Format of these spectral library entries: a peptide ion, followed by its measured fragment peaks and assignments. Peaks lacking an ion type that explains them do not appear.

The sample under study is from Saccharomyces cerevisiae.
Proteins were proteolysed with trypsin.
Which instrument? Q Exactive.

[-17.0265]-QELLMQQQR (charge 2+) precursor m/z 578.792
84.045	6	a1
86.097	100	imm. L/I
104.053	2	imm. M
175.118	11	y1
217.136	5	int(LM-CO)
241.081	3	b2
245.129	2	int(LM)
286.153	2	y2-NH3
303.176	7	y2
326.169	7	a3
354.165	26	b3
431.236	16	y3
439.253	10	a4
450.245	2	y7-NH3^2
467.249	13	b4
542.265	10	y4-NH3
559.293	46	y4
673.303	6	y5-NH3
690.333	70	y5
803.418	16	y6
Confidence in the match: 99%

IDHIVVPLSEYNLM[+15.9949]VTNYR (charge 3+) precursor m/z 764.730
175.118	12	y1
201.122	33	a2
366.175	31	b3
479.261	20	b4
553.271	38	y4
578.328	37	b5
652.341	47	y5
677.396	100	b6
799.378	34	y6
848.457	26	y7-CH4SO
887.527	11	b8
912.472	12	y7
956.539	9	b9-H2O
1103.612	11	b10
Confidence in the match: 99%